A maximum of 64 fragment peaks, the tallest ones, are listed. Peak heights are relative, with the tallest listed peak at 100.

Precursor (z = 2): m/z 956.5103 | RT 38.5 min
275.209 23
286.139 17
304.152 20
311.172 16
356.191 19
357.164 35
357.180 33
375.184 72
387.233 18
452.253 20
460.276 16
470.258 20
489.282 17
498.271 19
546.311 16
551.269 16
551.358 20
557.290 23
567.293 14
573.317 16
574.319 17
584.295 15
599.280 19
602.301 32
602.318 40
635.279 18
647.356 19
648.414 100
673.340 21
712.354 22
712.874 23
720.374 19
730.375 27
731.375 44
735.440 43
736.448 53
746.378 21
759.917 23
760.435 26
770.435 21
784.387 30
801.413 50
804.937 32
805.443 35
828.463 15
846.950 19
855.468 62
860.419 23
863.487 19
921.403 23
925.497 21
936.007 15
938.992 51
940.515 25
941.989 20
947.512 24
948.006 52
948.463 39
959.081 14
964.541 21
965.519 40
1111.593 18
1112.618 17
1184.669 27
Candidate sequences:
1) TTTAINQAFTQSPYLKK	0.99
Theoretical neutral mass: 1911.0102 Da | Precursor error: -2.2 ppm | Cleavages seen: 13 of 16 | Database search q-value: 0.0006 | Neutral mass: 1911.006 Da | Residues the ladder does not order: Y14-L15
Fragment assignments:
275.209 23 y2
286.139 17 b3-H2O
304.152 20 b3
311.172 16 ?
356.191 19 INQ internal
357.164 35 ?
357.180 33 b4-H2O
375.184 72 b4
387.233 18 ?
452.253 20 ?
460.276 16 ?
470.258 20 b5-H2O
489.282 17 ?
498.271 19 ?
546.311 16 ?
551.269 16 ?
551.358 20 y4
557.290 23 ?
567.293 14 ?
573.317 16 ?
574.319 17 a6
584.295 15 b6-H2O
599.280 19 ?
602.301 32 ?
602.318 40 b6
635.279 18 ?
647.356 19 y11-NH3(2+)
648.414 100 y5
673.340 21 ?
712.354 22 b7-H2O
712.874 23 y12(2+)
720.374 19 ?
730.375 27 b7
731.375 44 ?
735.440 43 y6
736.448 53 ?
746.378 21 ?
759.917 23 ?
760.435 26 ?
770.435 21 ?
784.387 30 b8-NH3
801.413 50 b8
804.937 32 y14(2+)
805.443 35 y14(2+) 13C
828.463 15 ?
846.950 19 y15-NH3(2+)
855.468 62 y15(2+)
860.419 23 ?
863.487 19 y7
921.403 23 ?
925.497 21 ?
936.007 15 ?
938.992 51 ?
940.515 25 ?
941.989 20 ?
947.512 24 precursor-H2O(2+)
948.006 52 precursor-NH3(2+)
948.463 39 b9
959.081 14 ?
964.541 21 y8
965.519 40 ?
1111.593 18 y9
1112.618 17 ?
1184.669 27 ?

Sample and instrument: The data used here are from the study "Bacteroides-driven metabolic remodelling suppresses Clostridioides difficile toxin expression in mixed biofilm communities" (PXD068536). Taxonomy: Phocaeicola dorei CL02T00C15. Recorded for this sample: strain: CL02T00C15; medium: SAB+ broth. Digestion was done with trypsin. Acquired on timsTOF Pro.